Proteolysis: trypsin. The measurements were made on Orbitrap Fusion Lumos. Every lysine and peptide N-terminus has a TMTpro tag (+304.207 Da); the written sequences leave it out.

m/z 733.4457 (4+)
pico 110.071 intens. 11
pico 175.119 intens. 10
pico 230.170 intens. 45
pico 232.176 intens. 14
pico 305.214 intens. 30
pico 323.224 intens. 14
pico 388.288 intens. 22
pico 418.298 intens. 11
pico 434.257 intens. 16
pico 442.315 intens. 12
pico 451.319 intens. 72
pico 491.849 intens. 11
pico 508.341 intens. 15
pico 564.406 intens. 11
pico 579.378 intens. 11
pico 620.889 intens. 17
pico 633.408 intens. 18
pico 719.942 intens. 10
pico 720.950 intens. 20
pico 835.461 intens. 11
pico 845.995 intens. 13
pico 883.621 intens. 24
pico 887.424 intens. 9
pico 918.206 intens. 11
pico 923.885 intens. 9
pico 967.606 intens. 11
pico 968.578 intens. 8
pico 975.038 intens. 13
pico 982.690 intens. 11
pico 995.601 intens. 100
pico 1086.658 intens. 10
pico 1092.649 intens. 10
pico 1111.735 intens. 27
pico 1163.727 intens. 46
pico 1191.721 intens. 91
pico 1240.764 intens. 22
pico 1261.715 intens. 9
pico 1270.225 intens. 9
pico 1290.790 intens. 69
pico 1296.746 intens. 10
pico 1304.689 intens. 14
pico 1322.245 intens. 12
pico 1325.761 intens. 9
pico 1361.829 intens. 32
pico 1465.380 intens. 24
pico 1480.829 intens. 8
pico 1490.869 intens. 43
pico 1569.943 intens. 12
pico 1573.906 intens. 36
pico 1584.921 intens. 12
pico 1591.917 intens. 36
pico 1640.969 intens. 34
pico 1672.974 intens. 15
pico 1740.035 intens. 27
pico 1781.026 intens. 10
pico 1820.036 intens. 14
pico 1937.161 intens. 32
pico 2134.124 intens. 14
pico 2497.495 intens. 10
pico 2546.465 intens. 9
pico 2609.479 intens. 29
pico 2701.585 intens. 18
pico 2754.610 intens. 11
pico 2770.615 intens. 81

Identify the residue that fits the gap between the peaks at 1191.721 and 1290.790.
The gap is 99.069, which matches valine (V), residue mass 99.068.

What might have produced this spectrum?
EKEPVVAETVEEVKK, probability 0.99

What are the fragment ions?
305.214 intact tag; 434.257 b1; 442.315 y2(2+); 451.319 y1; 491.849 y3(2+); 620.889 y5(2+); 720.950 y7(2+); 845.995 b10(2+); 883.621 y2; 967.606 a3; 968.578 y12(2+); 975.038 b12(2+); 982.690 y3; 995.601 b3; 1092.649 b4; 1111.735 y4; 1163.727 a5; 1191.721 b5; 1240.764 y5; 1290.790 b6; 1361.829 b7; 1490.869 b8; 1569.943 y8; 1573.906 b9-H2O; 1591.917 b9; 1640.969 y9; 1672.974 b10-H2O; 1740.035 y10; 1820.036 b11; 2497.495 y14

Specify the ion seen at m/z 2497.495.
The peak at m/z 2497.495 comes from y14, that is, the last 14 residues (KEPVVAETVEEVKK), charge 1+.

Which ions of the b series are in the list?
b1, b3, b4, b5, b6, b7, b8, b9, b10, b11 and b12.

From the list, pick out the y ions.
y1, y2, y3, y4, y5, y7, y8, y9, y10, y12 and y14.